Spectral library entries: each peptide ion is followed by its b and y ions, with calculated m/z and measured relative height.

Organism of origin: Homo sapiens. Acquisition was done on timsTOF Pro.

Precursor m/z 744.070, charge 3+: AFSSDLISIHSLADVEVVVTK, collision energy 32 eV
mz=347.229 int=0.37 = y3
mz=545.366 int=0.38 = y5
mz=648.862 int=0.55 = y12^2+
mz=705.404 int=0.70 = y13^2+
mz=734.372 int=0.56 = b7
mz=748.920 int=0.42 = y14^2+
mz=805.462 int=0.56 = y15^2+
mz=821.404 int=0.49 = b8
mz=919.517 int=0.64 = y17^2+
mz=959.541 int=0.51 = y9
mz=963.033 int=0.65 = y18^2+
mz=1006.549 int=1.00 = y19^2+
mz=1080.083 int=0.78 = y20^2+
mz=1159.657 int=0.24 = y11
mz=1296.716 int=0.59 = y12

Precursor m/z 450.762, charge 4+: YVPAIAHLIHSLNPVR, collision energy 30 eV
mz=371.240 int=0.59 = y3
mz=485.283 int=0.30 = y4
mz=593.346 int=1.00 = y10^2+
mz=598.367 int=0.34 = y5
mz=615.350 int=0.48 = b6
mz=685.399 int=0.53 = y6
mz=685.407 int=0.51 = y12^2+
mz=822.458 int=0.24 = y7
mz=935.542 int=0.37 = y8
mz=1048.626 int=0.44 = y9

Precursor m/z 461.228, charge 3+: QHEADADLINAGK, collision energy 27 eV
mz=266.125 int=0.27 = b2
mz=275.171 int=0.69 = y3
mz=389.214 int=0.87 = y4
mz=395.167 int=0.55 = b3
mz=502.298 int=0.98 = y5
mz=581.231 int=1.00 = b5
mz=615.382 int=0.64 = y6
mz=652.269 int=0.48 = b6
mz=730.409 int=0.46 = y7
mz=767.295 int=0.44 = b7
mz=880.380 int=0.41 = b8

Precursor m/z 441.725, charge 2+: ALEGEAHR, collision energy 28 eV
mz=312.178 int=0.52 = y2
mz=371.193 int=0.13 = b4
mz=383.215 int=0.66 = y3
mz=512.258 int=1.00 = y4
mz=569.279 int=0.80 = y5
mz=698.322 int=0.62 = y6

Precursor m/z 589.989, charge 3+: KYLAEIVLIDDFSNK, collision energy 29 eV
mz=495.256 int=0.61 = y4
mz=605.329 int=0.91 = b5
mz=610.283 int=0.54 = y5
mz=718.413 int=0.66 = b6
mz=725.310 int=1.00 = y6
mz=754.406 int=0.66 = b13^2+
mz=817.482 int=0.45 = b7
mz=951.478 int=0.38 = y8
mz=1050.547 int=0.80 = y9

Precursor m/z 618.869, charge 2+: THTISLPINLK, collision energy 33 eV
mz=239.114 int=0.46 = b2
mz=260.197 int=0.35 = y2
mz=340.162 int=0.60 = b3
mz=374.240 int=0.40 = y3
mz=453.246 int=0.57 = b4
mz=540.278 int=0.33 = b5
mz=584.377 int=0.62 = y5
mz=653.362 int=0.56 = b6
mz=697.461 int=0.23 = y6
mz=750.414 int=1.00 = b7
mz=784.493 int=0.37 = y7
mz=863.499 int=0.26 = b8
mz=897.577 int=0.39 = y8
mz=977.541 int=0.33 = b9
mz=998.624 int=0.71 = y9

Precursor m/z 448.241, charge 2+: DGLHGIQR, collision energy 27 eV
mz=286.140 int=0.06 = b3
mz=303.178 int=0.27 = y2
mz=416.262 int=0.21 = y3
mz=423.199 int=0.23 = b4
mz=473.283 int=1.00 = y4
mz=480.220 int=0.26 = b5
mz=593.304 int=0.48 = b6
mz=610.342 int=0.52 = y5
mz=780.448 int=0.05 = y7